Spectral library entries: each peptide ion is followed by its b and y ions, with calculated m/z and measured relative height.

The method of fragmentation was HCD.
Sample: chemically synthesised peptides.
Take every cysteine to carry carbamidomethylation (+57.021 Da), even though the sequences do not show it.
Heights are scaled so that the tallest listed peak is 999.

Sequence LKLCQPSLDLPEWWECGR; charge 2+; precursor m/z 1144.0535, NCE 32
175.119 46 y1+
232.140 108 y2+
242.186 556 b2+
355.270 421 b3+
392.171 413 y3+
515.301 187 b4+
521.214 371 y4+
643.360 460 b5+
707.293 389 y5+
740.412 45 b6+
827.444 51 b7+
893.372 312 y6+
940.528 94 b8+
1022.415 29 y7+
1055.555 342 b9+
1119.468 999 y8+
1168.639 215 b10+
1232.552 499 y9+
1347.579 232 y10+
1460.663 37 y11+
1644.748 313 y13+

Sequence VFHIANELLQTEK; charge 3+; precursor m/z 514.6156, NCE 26
147.113 49 y1+
253.134 18 y4++
276.155 38 y2+
309.676 98 y5++
341.687 28 b6++
366.219 41 y6++
377.203 161 y3+
384.203 96 b3+
406.208 152 b7++
462.751 50 b8++
497.287 66 b4+
505.262 358 y4+
568.324 85 b5+
618.346 999 y5+
648.351 15 y11++
682.367 106 b6+
721.886 20 y12++
731.430 224 y6+
811.410 683 b7+
860.472 42 y7+
924.494 184 b8+
1037.578 30 b9+
1045.552 12 y9+

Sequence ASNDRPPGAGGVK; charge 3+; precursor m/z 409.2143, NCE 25
147.113 41 y1+
159.076 118 b2+
180.616 1 y4++
246.181 6 y2+
272.627 6 b5++
273.119 1 b3+
293.171 5 y7++
303.203 6 y3+
321.154 9 b6++
341.698 18 y8++
360.224 23 y4+
419.748 98 y9++
431.261 11 y5+
477.262 213 y10++
488.283 32 y6+
490.731 2 b11++
534.283 999 y11++
540.265 14 b12++
544.247 18 b5+
577.799 701 y12++
585.336 36 y7+
682.388 36 y8+
795.374 2 b8+
838.489 1 y9+
980.454 6 b11+

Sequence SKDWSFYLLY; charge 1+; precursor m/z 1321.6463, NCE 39
182.081 49 y1+
216.134 609 b2+
295.165 51 y2+
331.161 999 b3+
517.241 141 b4+
604.273 81 b5+
751.341 35 b6+
914.404 19 b7+

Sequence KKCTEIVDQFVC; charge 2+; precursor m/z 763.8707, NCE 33
179.048 999 y1+
257.197 47 b2+
278.117 298 y2+
380.705 11 b6++
417.228 20 b3+
425.185 25 y3+
430.239 39 b7++
487.752 68 b8++
518.276 26 b4+
551.782 146 b9++
625.316 111 b10++
647.318 89 b5+
674.850 23 b11++
760.402 121 b6+
859.471 119 b7+
974.498 83 b8+
1102.556 106 b9+
1249.625 81 b10+
1348.693 23 b11+

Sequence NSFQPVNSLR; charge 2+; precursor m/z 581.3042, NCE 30
175.119 26 y1+
202.082 134 b2+
288.203 12 y2+
343.203 52 y6++
349.151 184 b3+
375.235 18 y3+
477.209 23 b4+
480.767 4 y8++
489.278 55 y4+
588.346 24 y5+
685.399 999 y6+
813.458 250 y7+
960.526 132 y8+
1047.558 5 y9+

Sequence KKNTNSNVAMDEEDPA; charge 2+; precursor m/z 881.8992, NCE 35
187.108 999 y2+
257.197 20 b2+
302.135 130 y3+
371.240 13 b3+
431.177 5 y4+
443.741 13 b8++
472.288 11 b4+
479.259 22 b9++
544.779 11 b10++
586.331 21 b5+
602.293 57 b11++
666.814 22 b12++
673.363 20 b6+
731.336 13 b13++
787.406 38 b7+
788.849 48 b14++
837.375 3 b15++
886.474 90 b8+
957.511 63 b9+
1088.552 39 b10+
1203.579 26 b11+
1332.621 12 b12+
1461.664 8 b13+
1576.691 14 b14+